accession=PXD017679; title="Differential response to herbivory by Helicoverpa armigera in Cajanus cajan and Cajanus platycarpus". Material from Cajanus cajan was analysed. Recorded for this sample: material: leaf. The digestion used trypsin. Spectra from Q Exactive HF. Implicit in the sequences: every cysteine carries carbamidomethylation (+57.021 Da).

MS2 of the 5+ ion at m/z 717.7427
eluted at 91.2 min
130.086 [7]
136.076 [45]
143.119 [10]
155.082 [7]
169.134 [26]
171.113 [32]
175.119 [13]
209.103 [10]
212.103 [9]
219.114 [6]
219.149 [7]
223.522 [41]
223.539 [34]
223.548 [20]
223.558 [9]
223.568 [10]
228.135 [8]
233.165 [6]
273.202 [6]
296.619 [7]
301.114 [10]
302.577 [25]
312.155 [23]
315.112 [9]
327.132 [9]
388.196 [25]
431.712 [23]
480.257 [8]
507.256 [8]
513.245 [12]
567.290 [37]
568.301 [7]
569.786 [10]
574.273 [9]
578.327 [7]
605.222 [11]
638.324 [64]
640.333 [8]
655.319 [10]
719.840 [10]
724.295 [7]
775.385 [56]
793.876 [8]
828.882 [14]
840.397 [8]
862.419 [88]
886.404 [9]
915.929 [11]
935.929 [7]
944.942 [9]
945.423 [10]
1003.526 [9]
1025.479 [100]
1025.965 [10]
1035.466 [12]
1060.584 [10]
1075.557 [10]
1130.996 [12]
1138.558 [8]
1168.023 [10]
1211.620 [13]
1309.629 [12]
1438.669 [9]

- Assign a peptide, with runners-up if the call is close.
  LGGPVDVLHLDAHPDNYDAFEGNIYSHASSFAR - 0.99

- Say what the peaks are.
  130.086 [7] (?)
136.076 [45] (imm. Y)
143.119 [10] (a2)
155.082 [7] (int GP)
169.134 [26] (?)
171.113 [32] (b2)
175.119 [13] (y1)
209.103 [10] (int AH)
212.103 [9] (int GGP)
219.114 [6] (int AF)
219.149 [7] (?)
223.522 [41] (?)
223.539 [34] (?)
223.548 [20] (?)
223.558 [9] (?)
223.568 [10] (?)
228.135 [8] (b3)
233.165 [6] (?)
273.202 [6] (?)
296.619 [7] (?)
301.114 [10] (int EGN)
302.577 [25] (?)
312.155 [23] (int PVD)
315.112 [9] (?)
327.132 [9] (int PDN)
388.196 [25] (y7++)
431.712 [23] (y8++)
480.257 [8] (y4)
507.256 [8] (?)
513.245 [12] (y9++)
567.290 [37] (y5)
568.301 [7] (?)
569.786 [10] (y10++)
574.273 [9] (?)
578.327 [7] (?)
605.222 [11] (int PDNYD)
638.324 [64] (y6)
640.333 [8] (?)
655.319 [10] (y12++)
719.840 [10] (y13++)
724.295 [7] (?)
775.385 [56] (y7)
793.876 [8] (?)
828.882 [14] (?)
840.397 [8] (?)
862.419 [88] (y8)
886.404 [9] (y16++)
915.929 [11] (?)
935.929 [7] (?)
944.942 [9] (?)
945.423 [10] (y25+++)
1003.526 [9] (?)
1025.479 [100] (y9)
1025.965 [10] (?)
1035.466 [12] (?)
1060.584 [10] (?)
1075.557 [10] (?)
1130.996 [12] (y20++)
1138.558 [8] (y10)
1168.023 [10] (?)
1211.620 [13] (?)
1309.629 [12] (y12)
1438.669 [9] (y13)

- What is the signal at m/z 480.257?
  The ion at m/z 480.257 is y4, corresponding to the last 4 residues (SFAR), charge 1+.

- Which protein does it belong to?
  arginase (KK1_021165, A0A151UC60), residues 176 to 208.

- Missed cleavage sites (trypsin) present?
  No, none.